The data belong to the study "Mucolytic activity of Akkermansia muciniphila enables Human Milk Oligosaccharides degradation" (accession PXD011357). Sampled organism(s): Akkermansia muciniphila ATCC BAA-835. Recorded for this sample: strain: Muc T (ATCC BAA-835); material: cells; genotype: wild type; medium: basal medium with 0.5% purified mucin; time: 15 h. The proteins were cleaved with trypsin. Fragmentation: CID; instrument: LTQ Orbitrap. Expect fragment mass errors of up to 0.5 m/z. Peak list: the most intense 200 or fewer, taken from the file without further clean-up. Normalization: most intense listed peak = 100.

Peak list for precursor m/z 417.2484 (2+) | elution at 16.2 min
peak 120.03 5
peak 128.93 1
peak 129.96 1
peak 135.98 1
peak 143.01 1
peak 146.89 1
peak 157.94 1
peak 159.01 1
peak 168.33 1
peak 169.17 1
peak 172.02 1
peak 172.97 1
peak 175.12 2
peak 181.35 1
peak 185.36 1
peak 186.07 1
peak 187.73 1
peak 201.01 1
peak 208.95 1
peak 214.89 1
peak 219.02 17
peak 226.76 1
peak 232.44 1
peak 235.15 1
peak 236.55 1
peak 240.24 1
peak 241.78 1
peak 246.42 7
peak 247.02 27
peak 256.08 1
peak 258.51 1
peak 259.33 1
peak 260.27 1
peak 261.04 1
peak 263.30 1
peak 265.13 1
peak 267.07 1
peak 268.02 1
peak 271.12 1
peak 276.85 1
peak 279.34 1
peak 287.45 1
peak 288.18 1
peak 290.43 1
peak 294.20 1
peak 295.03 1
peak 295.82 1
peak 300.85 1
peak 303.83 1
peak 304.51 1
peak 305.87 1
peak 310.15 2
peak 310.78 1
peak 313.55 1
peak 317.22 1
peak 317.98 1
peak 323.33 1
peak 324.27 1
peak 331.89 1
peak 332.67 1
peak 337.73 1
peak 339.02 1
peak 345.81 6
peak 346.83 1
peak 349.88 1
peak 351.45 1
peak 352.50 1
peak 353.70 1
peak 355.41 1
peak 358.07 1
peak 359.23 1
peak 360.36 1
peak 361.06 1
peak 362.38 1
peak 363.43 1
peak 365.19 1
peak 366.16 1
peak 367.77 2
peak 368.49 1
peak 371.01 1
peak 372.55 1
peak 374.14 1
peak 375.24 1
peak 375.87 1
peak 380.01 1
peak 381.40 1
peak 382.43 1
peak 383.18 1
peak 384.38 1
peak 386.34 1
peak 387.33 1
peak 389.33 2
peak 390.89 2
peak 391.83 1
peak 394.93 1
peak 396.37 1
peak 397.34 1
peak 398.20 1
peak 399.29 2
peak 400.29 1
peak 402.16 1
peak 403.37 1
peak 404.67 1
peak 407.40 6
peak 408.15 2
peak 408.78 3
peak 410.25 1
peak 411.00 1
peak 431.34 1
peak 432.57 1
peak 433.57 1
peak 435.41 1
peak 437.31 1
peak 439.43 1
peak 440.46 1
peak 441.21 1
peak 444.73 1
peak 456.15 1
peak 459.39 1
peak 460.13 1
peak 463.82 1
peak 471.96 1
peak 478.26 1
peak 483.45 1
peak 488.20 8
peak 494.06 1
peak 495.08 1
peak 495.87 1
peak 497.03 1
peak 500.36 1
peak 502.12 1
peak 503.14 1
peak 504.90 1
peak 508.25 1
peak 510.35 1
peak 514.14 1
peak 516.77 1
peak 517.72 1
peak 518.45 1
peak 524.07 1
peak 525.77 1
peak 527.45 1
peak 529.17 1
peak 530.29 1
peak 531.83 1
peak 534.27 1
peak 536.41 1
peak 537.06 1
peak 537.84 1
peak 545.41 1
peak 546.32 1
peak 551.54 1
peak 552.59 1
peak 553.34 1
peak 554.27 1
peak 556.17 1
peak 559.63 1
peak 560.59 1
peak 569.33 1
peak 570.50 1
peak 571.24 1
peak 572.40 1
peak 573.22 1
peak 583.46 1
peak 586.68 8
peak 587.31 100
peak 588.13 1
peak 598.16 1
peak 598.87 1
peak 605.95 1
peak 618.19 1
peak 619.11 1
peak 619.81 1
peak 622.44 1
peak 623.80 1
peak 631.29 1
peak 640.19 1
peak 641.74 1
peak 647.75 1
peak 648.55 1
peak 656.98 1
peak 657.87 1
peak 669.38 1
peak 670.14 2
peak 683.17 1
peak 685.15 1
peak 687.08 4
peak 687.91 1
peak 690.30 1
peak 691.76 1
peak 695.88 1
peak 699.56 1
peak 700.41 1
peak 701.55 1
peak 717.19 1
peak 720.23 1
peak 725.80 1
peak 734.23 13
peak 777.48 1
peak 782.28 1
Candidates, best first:
1) VFVNGAVK (0.99)
Mods: none | Elemental formula: C39H64N10O10 | Calculated monoisotopic mass: 832.4807 Da | Mass error: +1.9 ppm | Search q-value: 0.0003 | Order not shown by the fragments: N4-V7
Fragment annotation:
mz,ion
120.03,imm(F)
219.02,a2
247.02,b2
367.77,y7 2+
408.15,precursor-H2O 2+
488.20,y5
587.31,y6
588.13,y6 13C
687.08,b7
687.91,b7 13C
734.23,y7